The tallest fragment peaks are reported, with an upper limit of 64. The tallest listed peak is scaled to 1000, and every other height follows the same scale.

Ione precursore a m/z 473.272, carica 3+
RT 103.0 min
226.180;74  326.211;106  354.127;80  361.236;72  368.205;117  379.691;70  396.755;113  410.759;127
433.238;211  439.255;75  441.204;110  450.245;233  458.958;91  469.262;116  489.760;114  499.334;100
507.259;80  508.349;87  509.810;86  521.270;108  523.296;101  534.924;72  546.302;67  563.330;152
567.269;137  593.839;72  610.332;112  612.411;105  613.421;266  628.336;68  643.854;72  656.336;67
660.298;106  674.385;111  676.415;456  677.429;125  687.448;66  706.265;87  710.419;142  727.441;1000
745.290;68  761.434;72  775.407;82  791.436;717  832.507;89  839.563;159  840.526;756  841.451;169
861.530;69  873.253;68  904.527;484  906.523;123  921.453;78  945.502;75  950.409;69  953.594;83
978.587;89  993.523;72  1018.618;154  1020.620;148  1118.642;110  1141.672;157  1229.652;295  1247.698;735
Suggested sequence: AVETLLDLIM(ox)KR
Conf.: very strong, 99%
Mods: oxidation on M10 | Formula: C62H112N16O19S | Calculated mass: 1416.8010 Da | Intensity explained: 47% | Bonds covered: 7 of 11 | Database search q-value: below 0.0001 | From protein: Ras-related protein Rab-27B (RAB27B, O00194) | Residues: 173-184 | Precursor neutral mass: 1416.794 Da | Order not shown by the fragments: A1-V2, T4-L5, M10-R12
Assignments:
| m/z | ion |
|---|---|
| 450.245 | y3 +M(ox)KR |
| 563.330 | y4 +I |
| 676.415 | y5 +L |
| 791.436 | y6 +D |
| 904.527 | y7 +L |
| 1118.642 | y9 +TL |
| 1247.698 | y10 +E |
| 499.334 | y4-CH4SO |
| 546.302 | y4-NH3 |
| 612.411 | y5-CH4SO |
| 727.441 | y6-CH4SO |
| 840.526 | y7-CH4SO |

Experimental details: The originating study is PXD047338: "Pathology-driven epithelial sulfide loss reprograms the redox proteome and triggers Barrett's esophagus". The sample is from Homo sapiens. Recorded for this sample: material: esophageal biopsy. Digestion was done with trypsin. The instrument in this experiment was timsTOF Pro 2.